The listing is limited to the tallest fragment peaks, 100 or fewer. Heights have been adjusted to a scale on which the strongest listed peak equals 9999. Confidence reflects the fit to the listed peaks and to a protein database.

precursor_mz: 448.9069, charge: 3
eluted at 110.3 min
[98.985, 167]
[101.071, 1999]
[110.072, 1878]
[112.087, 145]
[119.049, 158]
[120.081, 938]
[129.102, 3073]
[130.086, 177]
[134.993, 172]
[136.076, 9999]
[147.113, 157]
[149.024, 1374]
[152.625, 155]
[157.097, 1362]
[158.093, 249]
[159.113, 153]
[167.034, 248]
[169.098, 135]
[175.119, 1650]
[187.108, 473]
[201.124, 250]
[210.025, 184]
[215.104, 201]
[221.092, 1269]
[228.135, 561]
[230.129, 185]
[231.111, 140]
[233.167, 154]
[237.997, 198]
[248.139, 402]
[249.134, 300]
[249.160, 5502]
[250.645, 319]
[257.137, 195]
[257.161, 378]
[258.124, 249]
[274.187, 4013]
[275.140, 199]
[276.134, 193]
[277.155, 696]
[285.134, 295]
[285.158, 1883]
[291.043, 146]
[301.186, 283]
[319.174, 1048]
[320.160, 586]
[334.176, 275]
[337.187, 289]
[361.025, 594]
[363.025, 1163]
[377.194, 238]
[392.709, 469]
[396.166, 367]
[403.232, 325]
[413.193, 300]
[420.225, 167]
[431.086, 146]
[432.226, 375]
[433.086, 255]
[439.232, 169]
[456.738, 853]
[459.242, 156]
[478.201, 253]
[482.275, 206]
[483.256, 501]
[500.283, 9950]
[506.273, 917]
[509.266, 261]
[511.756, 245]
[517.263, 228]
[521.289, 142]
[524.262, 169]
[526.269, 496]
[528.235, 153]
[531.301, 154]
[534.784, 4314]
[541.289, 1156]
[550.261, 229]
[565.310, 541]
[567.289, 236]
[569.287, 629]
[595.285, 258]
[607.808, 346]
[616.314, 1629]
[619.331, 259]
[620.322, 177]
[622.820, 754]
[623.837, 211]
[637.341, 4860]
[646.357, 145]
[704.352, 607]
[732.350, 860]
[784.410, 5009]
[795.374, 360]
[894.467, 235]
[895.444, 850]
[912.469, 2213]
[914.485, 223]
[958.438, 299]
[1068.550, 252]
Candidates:
1) IYGVQFHPEVR, 99%
Elemental formula: C63H93N17O16; Mass error: +0.2 ppm; Explained intensity: 81%; Backbone bonds with an ion: 10 of 10; Source protein: GMP synthase [glutamine-hydrolyzing] (guaA, P64296); Protein positions: 166-176; Protein's organism: Staphylococcus aureus; Order not shown by the fragments: none
Labelled peaks: 175.119 = y1, 274.187 = y2, 403.232 = y3, 500.283 = y4, 250.645 = y4++, 637.341 = y5, 319.174 = y5++, 784.410 = y6, 392.709 = y6++, 912.469 = y7, 456.738 = y7++, 506.273 = y8++, 1068.550 = y9, 534.784 = y9++, 616.314 = y10++, 277.155 = b2, 334.176 = b3, 158.093 = y1-NH3, 257.161 = y2-NH3, 482.275 = y4-H2O, 483.256 = y4-NH3, 619.331 = y5-H2O, 894.467 = y7-H2O, 895.444 = y7-NH3, 526.269 = y9-NH3++, 607.808 = y10-NH3++, 249.160 = a2, 129.102 = int(GV-CO), 157.097 = int(GV), 221.092 = int(YG), 228.135 = int(VQ), 248.139 = int(QF-CO), 257.137 = int(FH-CO), 276.134 = int(QF), 285.134 = int(FH), 285.158 = int(GVQ), 320.160 = int(YGV), 413.193 = int(QFH), 432.226 = int(GVQF), 101.071 = immonium Q, 110.072 = immonium H, 112.087 = immonium R-NH3, 120.081 = immonium F, 136.076 = immonium Y

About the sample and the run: The specimen is from Staphylococcus aureus. Recorded for this sample: material: cytoplasmic proteins; method: label-free nanoLC-MS/MS. Proteolytic enzyme: trypsin.